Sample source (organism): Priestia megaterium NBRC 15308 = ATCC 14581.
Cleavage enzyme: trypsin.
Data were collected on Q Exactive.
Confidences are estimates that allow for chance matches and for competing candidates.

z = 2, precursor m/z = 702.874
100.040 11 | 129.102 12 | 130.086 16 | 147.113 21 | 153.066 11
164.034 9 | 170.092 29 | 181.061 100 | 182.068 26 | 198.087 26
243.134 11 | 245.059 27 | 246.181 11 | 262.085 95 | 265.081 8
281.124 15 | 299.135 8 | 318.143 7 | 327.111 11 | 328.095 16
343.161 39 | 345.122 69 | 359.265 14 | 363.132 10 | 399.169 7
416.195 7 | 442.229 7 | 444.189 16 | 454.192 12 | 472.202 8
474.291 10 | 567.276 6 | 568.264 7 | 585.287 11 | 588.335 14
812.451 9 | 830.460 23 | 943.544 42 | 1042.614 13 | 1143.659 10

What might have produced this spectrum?
NM(ox)TVLELNDLVK
Conf.: very strong, 99%

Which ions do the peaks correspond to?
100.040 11 ? | 129.102 12 y1-H2O | 130.086 16 y1-NH3 | 147.113 21 y1 | 153.066 11 ?
164.034 9 ? | 170.092 29 ? | 181.061 100 ? | 182.068 26 ? | 198.087 26 b2-CH4SO
243.134 11 internal-LE | 245.059 27 b2-NH3 | 246.181 11 y2 | 262.085 95 b2 | 265.081 8 ?
281.124 15 ? | 299.135 8 b3-CH4SO | 318.143 7 ? | 327.111 11 ? | 328.095 16 ?
343.161 39 internal-LND | 345.122 69 b3-H2O | 359.265 14 y3 | 363.132 10 b3 | 399.169 7 ?
416.195 7 ? | 442.229 7 internal-NDLV | 444.189 16 b4-H2O | 454.192 12 ? | 472.202 8 internal-ELND
474.291 10 y4 | 567.276 6 ? | 568.264 7 ? | 585.287 11 ? | 588.335 14 y5
812.451 9 y7-H2O | 830.460 23 y7 | 943.544 42 y8 | 1042.614 13 y9 | 1143.659 10 y10

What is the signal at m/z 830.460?
You are looking at y7 at m/z 830.460, which corresponds to the last 7 residues (ELNDLVK), charge 1+.